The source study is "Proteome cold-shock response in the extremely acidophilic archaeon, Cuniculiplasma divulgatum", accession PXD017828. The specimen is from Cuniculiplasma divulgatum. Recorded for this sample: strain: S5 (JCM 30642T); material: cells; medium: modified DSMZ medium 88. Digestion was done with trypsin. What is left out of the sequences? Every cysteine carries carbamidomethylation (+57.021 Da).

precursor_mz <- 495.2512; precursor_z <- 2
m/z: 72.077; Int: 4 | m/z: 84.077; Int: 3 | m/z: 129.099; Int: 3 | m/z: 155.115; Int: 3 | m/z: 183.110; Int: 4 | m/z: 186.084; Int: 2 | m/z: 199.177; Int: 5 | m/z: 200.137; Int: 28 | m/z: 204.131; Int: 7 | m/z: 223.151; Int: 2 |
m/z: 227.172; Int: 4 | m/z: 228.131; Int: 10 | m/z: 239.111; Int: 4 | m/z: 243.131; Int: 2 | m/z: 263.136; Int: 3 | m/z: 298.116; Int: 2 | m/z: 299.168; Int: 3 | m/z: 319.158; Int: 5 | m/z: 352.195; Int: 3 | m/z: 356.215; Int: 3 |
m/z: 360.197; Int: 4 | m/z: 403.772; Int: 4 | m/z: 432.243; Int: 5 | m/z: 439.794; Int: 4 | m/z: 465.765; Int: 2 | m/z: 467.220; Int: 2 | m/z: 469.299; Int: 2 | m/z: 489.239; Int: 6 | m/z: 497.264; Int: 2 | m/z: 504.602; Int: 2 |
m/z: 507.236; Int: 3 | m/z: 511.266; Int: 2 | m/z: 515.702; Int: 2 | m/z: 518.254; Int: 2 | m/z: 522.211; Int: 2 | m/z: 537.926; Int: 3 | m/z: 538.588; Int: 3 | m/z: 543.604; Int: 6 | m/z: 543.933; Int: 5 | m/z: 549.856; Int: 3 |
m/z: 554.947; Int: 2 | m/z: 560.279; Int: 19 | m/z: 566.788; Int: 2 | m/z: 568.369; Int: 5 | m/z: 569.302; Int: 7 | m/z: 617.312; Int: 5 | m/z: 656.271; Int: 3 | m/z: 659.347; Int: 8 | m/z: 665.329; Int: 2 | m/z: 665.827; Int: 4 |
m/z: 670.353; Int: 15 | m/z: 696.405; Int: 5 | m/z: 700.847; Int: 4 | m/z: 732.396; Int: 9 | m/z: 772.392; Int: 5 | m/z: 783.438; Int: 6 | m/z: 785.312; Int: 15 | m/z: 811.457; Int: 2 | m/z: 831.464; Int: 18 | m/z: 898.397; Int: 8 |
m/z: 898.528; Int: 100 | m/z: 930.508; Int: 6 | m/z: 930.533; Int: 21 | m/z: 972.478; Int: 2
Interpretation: ILELVENC, probability 0.45
Observed mass: 988.488 Da
Fragment annotation:
- 199.177: a2
- 568.369: b5
- 227.172: b2
- 356.215: b3
- 811.457: b7
- 469.299: b4